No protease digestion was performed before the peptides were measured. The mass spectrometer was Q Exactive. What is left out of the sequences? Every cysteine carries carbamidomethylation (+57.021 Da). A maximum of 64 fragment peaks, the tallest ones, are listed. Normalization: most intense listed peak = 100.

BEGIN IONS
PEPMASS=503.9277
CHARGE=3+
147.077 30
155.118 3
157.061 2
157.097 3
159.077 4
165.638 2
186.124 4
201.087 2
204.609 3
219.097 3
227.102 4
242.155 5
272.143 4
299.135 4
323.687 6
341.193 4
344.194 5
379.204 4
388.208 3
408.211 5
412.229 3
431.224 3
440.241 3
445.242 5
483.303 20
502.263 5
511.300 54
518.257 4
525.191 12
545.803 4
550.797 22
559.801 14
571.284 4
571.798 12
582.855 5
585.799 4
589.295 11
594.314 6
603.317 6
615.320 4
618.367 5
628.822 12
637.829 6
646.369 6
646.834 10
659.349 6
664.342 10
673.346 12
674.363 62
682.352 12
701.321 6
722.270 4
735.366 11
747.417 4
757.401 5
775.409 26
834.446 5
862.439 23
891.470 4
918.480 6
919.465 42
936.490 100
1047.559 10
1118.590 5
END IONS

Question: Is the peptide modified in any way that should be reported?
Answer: No, there is none to report.

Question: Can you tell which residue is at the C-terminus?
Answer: Glycine (G)

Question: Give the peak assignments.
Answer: b(6) at 674.363; b(5) at 511.300; b(9) at 919.465; y(2) at 147.077; b(7) at 775.409; b(8) at 862.439; b(11)-H2O 2+ at 550.797; a(5) at 483.303; b(11) 2+ at 559.801; b(14) 2+ at 682.352; b(14)-H2O 2+ at 673.346; y(9) at 735.366; b(13) 2+ at 646.834; b(10) at 1047.559; a(6) at 646.369; b(12)-H2O 2+ at 594.314; b(12) 2+ at 603.317; b(13)-H2O 2+ at 637.829; b(11) at 1118.590; int SGKA at 344.194; b(7)-H2O at 757.401; a(8) at 834.446; b(3) at 341.193; a(7) at 747.417; a(9) at 891.470; int GK at 186.124; b(7)-H2O 2+ at 379.204; int AS at 159.077; b(4) at 412.229; b(7) 2+ at 388.208; a(2) at 157.097

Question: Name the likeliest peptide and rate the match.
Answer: SPRAVYTSGKASSAAG
Confidence: 99%
Alternative assignments: nothing close

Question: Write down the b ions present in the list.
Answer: b3, b4, b5, b6, b7, b8, b9, b10, b11, b12, b13 and b14.

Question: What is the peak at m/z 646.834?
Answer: m/z 646.834 represents b(13) 2+, namely the first 13 residues (SPRAVYTSGKASS), charge 2+.